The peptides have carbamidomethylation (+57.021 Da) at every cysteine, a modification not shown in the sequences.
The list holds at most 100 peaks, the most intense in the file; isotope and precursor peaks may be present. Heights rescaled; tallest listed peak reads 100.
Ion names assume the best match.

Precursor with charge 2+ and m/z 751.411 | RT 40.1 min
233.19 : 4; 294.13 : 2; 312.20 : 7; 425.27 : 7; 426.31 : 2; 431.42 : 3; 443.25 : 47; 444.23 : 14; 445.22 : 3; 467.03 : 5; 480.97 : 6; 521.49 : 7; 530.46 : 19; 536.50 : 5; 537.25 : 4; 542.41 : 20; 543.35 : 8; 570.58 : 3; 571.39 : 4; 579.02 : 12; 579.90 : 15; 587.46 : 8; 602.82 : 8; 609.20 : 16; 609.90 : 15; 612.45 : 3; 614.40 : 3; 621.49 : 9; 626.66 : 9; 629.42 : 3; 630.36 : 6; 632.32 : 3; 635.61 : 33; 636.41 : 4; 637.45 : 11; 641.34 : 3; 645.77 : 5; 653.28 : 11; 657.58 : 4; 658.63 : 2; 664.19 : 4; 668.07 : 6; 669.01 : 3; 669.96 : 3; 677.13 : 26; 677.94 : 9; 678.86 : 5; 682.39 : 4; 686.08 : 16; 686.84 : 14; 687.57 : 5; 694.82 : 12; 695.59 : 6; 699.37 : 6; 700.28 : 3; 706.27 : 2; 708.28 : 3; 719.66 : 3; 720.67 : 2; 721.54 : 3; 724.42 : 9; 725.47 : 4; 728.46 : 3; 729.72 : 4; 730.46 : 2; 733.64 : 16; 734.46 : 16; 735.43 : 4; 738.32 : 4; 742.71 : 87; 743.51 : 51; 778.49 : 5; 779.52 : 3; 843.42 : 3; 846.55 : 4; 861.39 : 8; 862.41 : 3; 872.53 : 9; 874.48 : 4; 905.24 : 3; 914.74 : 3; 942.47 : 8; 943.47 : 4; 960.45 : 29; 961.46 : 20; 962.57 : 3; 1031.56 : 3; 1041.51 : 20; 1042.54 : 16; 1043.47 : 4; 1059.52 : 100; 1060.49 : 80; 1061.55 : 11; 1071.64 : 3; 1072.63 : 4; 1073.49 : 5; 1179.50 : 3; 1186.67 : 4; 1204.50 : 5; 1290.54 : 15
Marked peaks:
233.19	y2 +TL
443.25	y4 +PI
542.41	y5 +V
641.34	y6 +V
778.49	y7 +H
1071.64	y9 +RH
1186.67	y10 +D
637.45	y11++ +S
587.46	b5
724.42	b6 +H
861.39	b7 +H
960.45	b8 +V
1059.52	b9 +V
530.46	b9++
579.02	b10++ +P
635.61	b11++ +I
686.08	b12++ +T
425.27	y4-H2O
706.27	b6-H2O
843.42	b7-H2O
942.47	b8-H2O
1041.51	b9-H2O
742.71	precursor-H2O++
426.31	y4-H2O isotope
444.23	y4 isotope
543.35	y5 isotope
725.47	b6 isotope
779.52	y7 isotope
862.41	b7 isotope
961.46	b8 isotope
1060.49	b9 isotope
Best match: EVSDRHHVVPITL
Reliability: near certain
PTMs: none; Calculated mass: 1500.8049 Da; Explained intensity: 55%; Backbone bonds with an ion: 11 of 12; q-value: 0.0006; Taxon: Homo sapiens; Residues the ladder does not order: E1-V2

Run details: In terms of species, the sample is from Homo sapiens. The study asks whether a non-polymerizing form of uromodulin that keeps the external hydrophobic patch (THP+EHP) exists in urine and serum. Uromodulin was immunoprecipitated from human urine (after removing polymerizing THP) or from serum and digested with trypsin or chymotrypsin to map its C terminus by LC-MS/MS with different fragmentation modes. The sample: method: Orbitrap Fusion Lumos, chymotrypsin digest, CID. Proteins were subjected to digestion with chymotrypsin. The experiment used CID for fragmentation. Low-resolution MS/MS; allow 0.5 m/z on fragment masses.